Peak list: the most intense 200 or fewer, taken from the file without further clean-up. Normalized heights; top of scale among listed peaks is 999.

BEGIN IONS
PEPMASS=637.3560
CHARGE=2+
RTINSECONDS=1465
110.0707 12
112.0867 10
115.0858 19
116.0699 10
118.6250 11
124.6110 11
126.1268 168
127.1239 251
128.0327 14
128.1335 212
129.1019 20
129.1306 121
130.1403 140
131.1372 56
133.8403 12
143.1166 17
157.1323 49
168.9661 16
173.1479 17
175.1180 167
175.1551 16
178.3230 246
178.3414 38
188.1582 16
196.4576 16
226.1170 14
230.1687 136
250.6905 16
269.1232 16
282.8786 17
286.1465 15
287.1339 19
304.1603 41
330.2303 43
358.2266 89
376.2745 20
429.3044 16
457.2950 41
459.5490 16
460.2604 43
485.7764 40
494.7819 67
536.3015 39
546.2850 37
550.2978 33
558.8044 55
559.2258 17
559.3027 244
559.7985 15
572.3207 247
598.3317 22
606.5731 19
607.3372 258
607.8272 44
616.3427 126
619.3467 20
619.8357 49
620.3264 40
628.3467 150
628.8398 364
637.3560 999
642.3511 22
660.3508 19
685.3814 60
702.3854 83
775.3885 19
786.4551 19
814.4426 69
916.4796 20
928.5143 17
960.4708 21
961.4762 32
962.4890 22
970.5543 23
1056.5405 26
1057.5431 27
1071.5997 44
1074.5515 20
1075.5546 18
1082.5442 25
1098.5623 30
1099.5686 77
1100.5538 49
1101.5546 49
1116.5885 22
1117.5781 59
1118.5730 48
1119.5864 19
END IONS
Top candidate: (+229.16)-QVDLERER
ID confidence: 98%
PTMs: a TMT 6/10/11-plex tag on the N-terminus; Calculated mass: 1272.6989 Da; Mass error: -1.1 ppm; Cleavages seen: 6 of 7; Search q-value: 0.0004; Source protein: Periplakin (PPL, O60437); Order not fixed by the main ion series: L4-E5
Peak assignments:
y1: 175.1180
y2: 304.1603
y3: 460.2604
y5: 702.3854
y7: 916.4796
b1: 358.2266
b2: 457.2950
b3: 572.3207
b5: 814.4426
b6: 970.5543
b6^2: 485.7764
b7^2: 550.2978
y2-H2O: 286.1465
y2-NH3: 287.1339
a1: 330.2303
a2: 429.3044
a5: 786.4551
p-H2O^2: 628.3467
p-NH3^2: 628.8398
p^2: 637.3560
Imm-R-NH3: 112.0867
cleaved tag: 230.1687
reporter ion: 126.1268
reporter ion: 127.1239
reporter ion: 128.1335
reporter ion: 129.1306
reporter ion: 130.1403
reporter ion: 131.1372

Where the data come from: Species of origin: Homo sapiens. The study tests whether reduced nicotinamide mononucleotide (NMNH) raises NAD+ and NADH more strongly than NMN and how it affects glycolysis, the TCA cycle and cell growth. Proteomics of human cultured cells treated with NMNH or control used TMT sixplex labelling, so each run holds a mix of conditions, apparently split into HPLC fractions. Experimental condition: material: cultured cells. Digestion enzyme: trypsin. The instrument was Orbitrap Fusion Lumos, and the fragmentation method was HCD.